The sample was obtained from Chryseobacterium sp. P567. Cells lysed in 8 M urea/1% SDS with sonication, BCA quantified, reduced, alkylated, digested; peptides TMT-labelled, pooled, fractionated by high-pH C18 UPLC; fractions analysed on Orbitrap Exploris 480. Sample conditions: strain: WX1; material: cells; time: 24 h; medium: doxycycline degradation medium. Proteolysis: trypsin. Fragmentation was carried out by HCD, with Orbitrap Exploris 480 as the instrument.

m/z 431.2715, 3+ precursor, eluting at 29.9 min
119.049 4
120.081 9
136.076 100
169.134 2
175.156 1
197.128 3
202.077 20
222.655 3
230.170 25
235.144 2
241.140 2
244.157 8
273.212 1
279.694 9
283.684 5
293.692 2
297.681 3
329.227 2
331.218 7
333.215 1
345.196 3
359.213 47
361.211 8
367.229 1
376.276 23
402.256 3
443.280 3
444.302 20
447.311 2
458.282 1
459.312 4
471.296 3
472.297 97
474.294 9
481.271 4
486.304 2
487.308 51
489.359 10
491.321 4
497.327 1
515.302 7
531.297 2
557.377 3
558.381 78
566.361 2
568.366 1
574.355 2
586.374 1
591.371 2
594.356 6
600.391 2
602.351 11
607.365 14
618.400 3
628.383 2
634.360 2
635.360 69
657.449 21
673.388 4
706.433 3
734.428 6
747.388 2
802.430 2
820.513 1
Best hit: [+229.1629]-EIYVVT[-18.0106]K[+229.1629]
Match probability: 90%
Alternative assignments: none in contention
Calculated monoisotopic mass: 1290.7953 Da | Error: -2.0 ppm | Explained intensity: 70% | Backbone bonds with an ion: 6 of 6 | Observed mass: 1290.793 Da
Fragment ions:
y1 376.276
y2 459.312
y3 558.381
y3++ 279.694
y4 657.449
y4++ 329.227
y5 820.513
b1 359.213
b2 472.297
b3 635.360
b4 734.428
a1 331.218
a2 444.302
a3 607.365
a4 706.433
Y immonium 136.076
tag ion 230.170